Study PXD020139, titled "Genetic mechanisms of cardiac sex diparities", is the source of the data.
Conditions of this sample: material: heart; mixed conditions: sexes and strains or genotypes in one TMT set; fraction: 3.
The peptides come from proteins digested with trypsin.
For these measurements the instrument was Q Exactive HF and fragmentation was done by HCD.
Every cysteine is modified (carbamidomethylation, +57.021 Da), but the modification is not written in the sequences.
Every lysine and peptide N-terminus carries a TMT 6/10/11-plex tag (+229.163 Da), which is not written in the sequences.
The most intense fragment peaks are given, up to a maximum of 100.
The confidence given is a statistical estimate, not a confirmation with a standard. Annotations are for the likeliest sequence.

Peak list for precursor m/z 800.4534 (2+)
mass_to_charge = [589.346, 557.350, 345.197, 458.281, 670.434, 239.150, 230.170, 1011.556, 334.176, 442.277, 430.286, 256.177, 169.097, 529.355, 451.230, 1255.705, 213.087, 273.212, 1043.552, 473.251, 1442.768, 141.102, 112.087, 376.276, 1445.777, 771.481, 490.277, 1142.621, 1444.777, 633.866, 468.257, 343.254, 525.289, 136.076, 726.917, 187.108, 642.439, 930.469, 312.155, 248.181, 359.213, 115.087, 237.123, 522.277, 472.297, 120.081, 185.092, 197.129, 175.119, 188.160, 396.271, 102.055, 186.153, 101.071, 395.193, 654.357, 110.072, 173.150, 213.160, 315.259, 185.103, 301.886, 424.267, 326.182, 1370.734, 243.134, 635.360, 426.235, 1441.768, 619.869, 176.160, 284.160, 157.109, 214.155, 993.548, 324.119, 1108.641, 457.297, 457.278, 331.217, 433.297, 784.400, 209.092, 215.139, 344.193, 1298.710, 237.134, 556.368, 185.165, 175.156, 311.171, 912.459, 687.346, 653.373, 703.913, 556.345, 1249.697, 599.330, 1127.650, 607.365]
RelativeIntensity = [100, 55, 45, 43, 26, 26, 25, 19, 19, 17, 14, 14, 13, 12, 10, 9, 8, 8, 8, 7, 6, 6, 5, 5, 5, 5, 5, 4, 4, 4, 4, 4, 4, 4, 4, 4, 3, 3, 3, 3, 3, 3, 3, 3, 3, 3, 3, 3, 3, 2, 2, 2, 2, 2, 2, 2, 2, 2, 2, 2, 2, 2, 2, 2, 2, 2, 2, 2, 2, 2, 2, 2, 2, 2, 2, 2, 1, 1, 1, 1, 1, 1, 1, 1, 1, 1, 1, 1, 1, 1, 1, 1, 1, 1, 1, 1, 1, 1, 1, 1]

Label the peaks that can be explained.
{"237.123": "y2 +AF", "334.176": "y3 +P", "490.277": "y4 +R", "589.346": "y5 +V", "930.469": "y8 +EPD", "1043.552": "y9 +I", "522.277": "y9++", "1142.621": "y10 +V", "1255.705": "y11 +L", "345.197": "b1 +D", "458.281": "b2 +L", "557.350": "b3 +V", "670.434": "b4 +I", "1011.556": "b7 +EPD", "633.866": "b9++ +VR", "473.251": "y4-NH3", "687.346": "y6-NH3", "784.400": "y7-NH3", "912.459": "y8-H2O", "993.548": "b7-H2O", "1249.697": "b9-NH3", "430.286": "a2", "529.355": "a3", "642.439": "a4", "141.102": "internal PA-CO", "169.097": "internal PA", "185.092": "internal PD-CO", "185.165": "internal LV-CO", "213.087": "internal PD", "213.160": "internal LV", "215.139": "internal IE-CO", "243.134": "internal IE", "256.177": "internal VR", "312.155": "internal PDV", "424.267": "internal VRPA", "468.257": "internal PDVR", "102.055": "immonium E", "112.087": "immonium R-NH3", "120.081": "immonium F", "230.170": "tag ion"}

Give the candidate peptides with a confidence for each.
{"DLVIEPDVRPAF": "99%"}

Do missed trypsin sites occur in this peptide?
None.

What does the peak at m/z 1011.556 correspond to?
m/z: 1011.556 | Ion: b7 | Description: the first 7 residues (DLVIEPD), charge 1+

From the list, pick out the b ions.
b1, b2, b3, b4, b7 and b9.